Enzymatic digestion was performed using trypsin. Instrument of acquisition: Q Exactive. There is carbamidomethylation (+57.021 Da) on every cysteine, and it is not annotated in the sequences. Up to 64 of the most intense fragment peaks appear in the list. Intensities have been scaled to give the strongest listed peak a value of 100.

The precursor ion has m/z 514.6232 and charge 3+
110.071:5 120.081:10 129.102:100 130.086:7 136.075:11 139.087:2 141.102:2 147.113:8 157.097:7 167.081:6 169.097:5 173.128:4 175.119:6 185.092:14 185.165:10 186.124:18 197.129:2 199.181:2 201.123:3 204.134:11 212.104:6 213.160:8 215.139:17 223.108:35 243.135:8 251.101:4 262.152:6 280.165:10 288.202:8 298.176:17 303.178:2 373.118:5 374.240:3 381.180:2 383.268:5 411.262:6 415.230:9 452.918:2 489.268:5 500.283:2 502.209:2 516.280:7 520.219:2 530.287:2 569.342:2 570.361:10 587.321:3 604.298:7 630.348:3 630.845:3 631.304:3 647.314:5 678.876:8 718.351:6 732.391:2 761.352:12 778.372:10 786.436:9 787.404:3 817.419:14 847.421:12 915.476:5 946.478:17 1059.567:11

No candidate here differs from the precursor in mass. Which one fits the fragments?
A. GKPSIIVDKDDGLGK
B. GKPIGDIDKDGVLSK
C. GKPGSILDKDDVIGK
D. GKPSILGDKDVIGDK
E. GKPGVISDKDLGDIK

Result: A, GKPSIIVDKDDGLGK. The b and y ions that match come to 13 for A, 4 for B, 5 for C, 7 for D and 4 for E.

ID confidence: 99%
Annotated peaks: y1-18 = 129.102 | y1-17 = 130.086 | y1 = 147.113 | b2-17 = 169.097 | b2 = 186.124 | y2 = 204.134 | PSI-18 internal = 280.165 | PSI internal = 298.176 | y4 = 374.240 | PSII internal = 411.262 | y13^3 = 452.918 | y5 = 489.268 | y10^2 = 530.287 | y6 = 604.298 | y12^2 = 630.348 | y12^2 13C = 630.845 | y13^2 = 678.876 | y7 = 732.391 | y8 = 847.421 | y9 = 946.478 | y10 = 1059.567